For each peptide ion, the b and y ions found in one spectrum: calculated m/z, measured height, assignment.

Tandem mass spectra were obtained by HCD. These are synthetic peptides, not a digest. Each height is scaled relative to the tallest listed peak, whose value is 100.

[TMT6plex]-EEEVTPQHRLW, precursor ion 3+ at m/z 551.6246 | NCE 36
(205.0972 4.00) = y1, (306.1743 3.00) = y4++, (318.1812 1.00) = y2, (359.2128 4.00) = b1, (418.7299 18.01) = y6++, (469.2538 1.00) = y7++
(474.2823 11.00) = y3, (488.2554 14.00) = b2, (611.3412 46.00) = y4, (617.2980 60.01) = b3, (668.3464 1.00) = b9++, (716.3664 28.00) = b4
(739.3998 27.00) = y5, (817.4141 25.00) = b5, (836.4526 100.00) = y6, (937.5002 3.00) = y7, (1042.5254 1.00) = b7

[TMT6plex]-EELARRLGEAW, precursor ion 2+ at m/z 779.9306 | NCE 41
(205.0972 52.00) = y1, (276.1343 25.00) = y2, (359.2128 70.02) = b1, (488.2554 100.00) = b2, (492.7930 12.00) = b6++, (536.3065 13.00) = y9++
(600.8278 18.01) = y10++, (601.3395 83.98) = b3, (642.3671 40.99) = b9++, (672.3766 85.99) = b4, (677.8857 21.00) = b10++, (731.3835 39.99) = y6
(828.4777 25.00) = b5, (1071.6058 11.00) = y9, (1200.6484 30.00) = y10

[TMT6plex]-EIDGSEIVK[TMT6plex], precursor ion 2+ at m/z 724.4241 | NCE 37
(359.2128 56.01) = b1, (376.2757 100.00) = y1, (472.2969 27.00) = b2, (475.3441 54.00) = y2, (587.3238 62.99) = b3, (588.4282 32.01) = y3
(644.3453 81.01) = b4, (731.3773 13.00) = b5, (804.5028 41.99) = y5, (860.4199 93.99) = b6, (973.5040 75.98) = b7, (976.5513 42.99) = y7
(1072.5724 64.99) = b8, (1089.6353 32.01) = y8

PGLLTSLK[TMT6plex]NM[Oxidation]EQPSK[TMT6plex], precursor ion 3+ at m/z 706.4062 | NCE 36
(155.0815 58.01) = b2, (268.1656 71.00) = b3, (280.6839 5.00) = y3++, (376.2757 21.00) = y1, (381.2496 11.00) = b4, (463.3078 13.00) = y2
(482.2973 3.00) = b5, (520.3393 4.00) = b8++, (560.3605 100.00) = y3, (569.3293 2.00) = b6, (577.3608 2.00) = b9++, (650.8785 1.00) = b10++
(688.4191 12.00) = y4, (715.3997 2.00) = b11++, (718.4026 8.00) = y8++, (774.9446 6.00) = y9++, (779.4290 1.00) = b12++, (817.4617 12.00) = y5
(818.4606 17.00) = y10++, (868.9845 20.00) = y11++, (925.5265 9.00) = y12++, (964.4971 2.00) = y6, (1010.5793 4.00) = y14++, (1039.6713 3.00) = b8
(1078.5400 4.00) = y7, (1153.7142 2.00) = b9

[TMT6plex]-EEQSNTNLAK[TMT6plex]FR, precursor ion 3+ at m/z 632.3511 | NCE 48
(175.1190 100.00) = y1, (322.1874 26.00) = y2, (340.2263 2.00) = y3++, (359.2128 91.02) = b1, (375.7448 4.00) = y4++, (432.2869 4.00) = y5++
(488.2554 83.01) = b2, (539.8322 2.00) = y7++, (596.8536 1.00) = y8++, (616.3140 50.98) = b3, (679.4453 5.00) = y3, (703.3460 25.00) = b4
(750.4824 8.00) = y4, (787.4329 1.00) = b10++, (817.3889 20.00) = b5, (860.9672 1.00) = b11++, (863.5665 5.00) = y5, (918.4366 5.00) = b6
(977.6094 5.00) = y6, (1032.4795 10.00) = b7, (1078.6571 3.00) = y7, (1145.5636 2.00) = b8, (1216.6007 2.00) = b9, (1279.7321 3.00) = y9

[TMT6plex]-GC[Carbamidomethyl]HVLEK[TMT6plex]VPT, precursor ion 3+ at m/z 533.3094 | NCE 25
(217.1183 55.11) = y2, (292.6443 34.70) = b3++, (316.1867 6.12) = y3, (342.1785 59.19) = b4++, (398.7205 22.45) = b5++, (458.2893 4.08) = y6++
(463.2418 16.33) = b6++, (584.2812 28.57) = b3, (641.8707 22.45) = b7++, (673.4446 10.20) = y4, (683.3497 6.12) = b4, (691.4050 100.00) = b8++
(802.4872 20.40) = y5, (915.5712 32.66) = y6, (1014.6396 2.04) = y7

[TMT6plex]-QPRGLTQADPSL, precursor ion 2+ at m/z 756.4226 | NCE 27
(316.1867 8.00) = y3, (358.2288 3.00) = b1, (431.2137 1.00) = y4, (598.8329 100.00) = b9++, (647.3593 2.00) = b10++, (690.8753 5.00) = b11++
(1154.6165 2.00) = y11, (1196.6584 4.00) = b9

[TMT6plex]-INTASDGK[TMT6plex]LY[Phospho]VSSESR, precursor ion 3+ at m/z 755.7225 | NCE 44
(175.1190 68.99) = y1, (262.1510 100.00) = y2, (343.2543 58.01) = b1, (391.1936 8.00) = y3, (457.2972 36.01) = b2, (478.2256 13.00) = y4
(558.3448 32.01) = b3, (565.2576 16.00) = y5, (623.3638 22.00) = b8++, (629.3820 14.00) = b4, (664.3260 13.00) = y6, (679.9058 15.00) = b9++
(716.4140 11.00) = b5, (717.8632 9.00) = y10++, (801.4207 5.00) = b10++, (831.4410 29.00) = b6, (888.4624 7.00) = b7, (907.3557 6.00) = y7
(1020.4398 4.00) = y8

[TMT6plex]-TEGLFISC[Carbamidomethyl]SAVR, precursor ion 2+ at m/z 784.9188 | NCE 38
(175.1190 91.02) = y1, (274.1874 8.00) = y2, (331.2179 48.00) = b1, (345.2245 8.00) = y3, (432.2565 26.00) = y4, (460.2605 34.01) = b2
(517.2819 27.00) = b3, (630.3660 49.00) = b4, (679.3192 18.99) = y6, (777.4344 100.00) = b5, (890.5185 29.00) = b6, (939.4717 18.99) = y8
(977.5505 15.00) = b7, (1052.5558 6.00) = y9, (1109.5771 36.01) = y10, (1137.5812 4.00) = b8, (1224.6132 4.00) = b9, (1238.6198 18.01) = y11
(1295.6503 8.00) = b10, (1394.7188 9.00) = b11

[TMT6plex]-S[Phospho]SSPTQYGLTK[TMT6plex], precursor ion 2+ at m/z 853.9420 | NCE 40
(376.2757 100.00) = y1, (397.1686 26.00) = b1, (477.3234 95.02) = y2, (484.2006 3.00) = b2, (571.2326 6.00) = b3, (590.4075 29.00) = y3
(647.4290 87.99) = y4, (810.4922 58.98) = y5, (897.3917 3.00) = b6, (938.5508 16.00) = y6, (1039.5985 8.00) = y7, (1136.6512 23.00) = y8
(1223.6833 6.00) = y9, (1310.7153 5.00) = y10

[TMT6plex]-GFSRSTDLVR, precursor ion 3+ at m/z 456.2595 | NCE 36
(175.1190 40.99) = y1, (274.1874 5.00) = y2, (287.1917 6.00) = b1, (339.2003 9.00) = b4++, (382.7163 1.00) = b5++, (387.2714 34.01) = y3
(433.2401 3.00) = b6++, (434.2601 13.00) = b2, (467.2592 2.00) = y8++, (490.7536 100.00) = b7++, (502.2984 14.00) = y4, (521.2921 10.00) = b3
(540.7935 2.00) = y9++, (547.2956 22.00) = b8++, (596.8298 12.00) = b9++, (603.3461 9.00) = y5, (690.3781 18.01) = y6, (980.4999 3.00) = b7
(1093.5840 2.00) = b8

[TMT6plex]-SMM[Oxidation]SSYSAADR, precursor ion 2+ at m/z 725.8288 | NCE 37
(175.1190 100.00) = y1, (290.1459 4.00) = y2, (317.2022 22.00) = b1, (361.1830 3.00) = y3, (432.2201 6.00) = y4, (448.2427 8.00) = b2
(519.2521 5.00) = y5, (595.2781 3.00) = b3, (682.3155 11.00) = y6, (769.3475 20.00) = y7, (856.3795 17.00) = y8, (932.4055 4.00) = b6
(1019.4376 3.00) = b7, (1090.4746 2.00) = b8, (1161.5117 2.00) = b9, (1276.5387 6.00) = b10